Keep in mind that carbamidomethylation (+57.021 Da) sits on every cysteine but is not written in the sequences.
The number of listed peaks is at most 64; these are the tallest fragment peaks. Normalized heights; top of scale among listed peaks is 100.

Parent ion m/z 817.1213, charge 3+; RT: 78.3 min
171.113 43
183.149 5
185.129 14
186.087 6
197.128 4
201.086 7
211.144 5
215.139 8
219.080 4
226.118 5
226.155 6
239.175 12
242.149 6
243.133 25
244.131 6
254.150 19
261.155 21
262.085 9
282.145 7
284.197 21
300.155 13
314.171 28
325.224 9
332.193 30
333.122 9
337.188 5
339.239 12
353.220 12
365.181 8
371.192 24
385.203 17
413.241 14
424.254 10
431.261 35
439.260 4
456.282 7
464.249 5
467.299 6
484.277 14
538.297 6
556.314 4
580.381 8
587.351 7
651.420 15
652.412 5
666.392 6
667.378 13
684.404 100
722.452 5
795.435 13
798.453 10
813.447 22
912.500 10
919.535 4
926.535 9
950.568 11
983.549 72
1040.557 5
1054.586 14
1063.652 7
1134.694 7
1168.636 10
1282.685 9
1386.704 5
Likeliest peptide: VAIEAPLKQIAM[+15.9949]NAGLEPGVVANK
Probability correct: 99%
Calculated mass: 2448.3410 Da | Precursor mass error: +0.4 ppm | Cleavages seen: 17 of 23 | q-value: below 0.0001 | Neutral mass: 2448.342 Da | Stretches of unproven order: V1-A2, P6-Q9, G19-V20, N23-K24
Peak annotations:
261.155,y2
332.193,y3
431.261,y4
587.351,y6
684.404,y7
813.447,y8
926.535,y9
983.549,y10
1054.586,y11
1168.636,y12
1386.704,y14
171.113,b2
284.197,b3
413.241,b4
484.277,b5
950.568,b9
1063.652,b10
1134.694,b11
244.131,y2-17
667.378,y7-17
795.435,y8-18
456.282,a5
183.149,internal-PL-28
185.129,internal-AI
186.087,internal-NA
201.086,internal-EA
211.144,internal-PL
215.139,internal-IE-28
219.080,internal-AM[+15.9949]
242.149,internal-QI
243.133,internal-IE
254.150,internal-PGV
262.085,internal-M[+15.9949]N
282.145,internal-GLE-18
300.155,internal-GLE
314.171,internal-AIE
333.122,internal-AM[+15.9949]N
339.239,internal-PLK
353.220,internal-PGVV
371.192,internal-AGLE
424.254,internal-PGVVA
467.299,internal-PLKQ
538.297,internal-PGVVAN
580.381,internal-PLKQI
651.420,internal-PLKQIA

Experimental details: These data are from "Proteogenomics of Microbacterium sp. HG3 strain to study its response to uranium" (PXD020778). Sample from Microbacterium sp. Sample conditions: strain: HG3. Proteins were cut into peptides with trypsin. MS used: Q Exactive HF.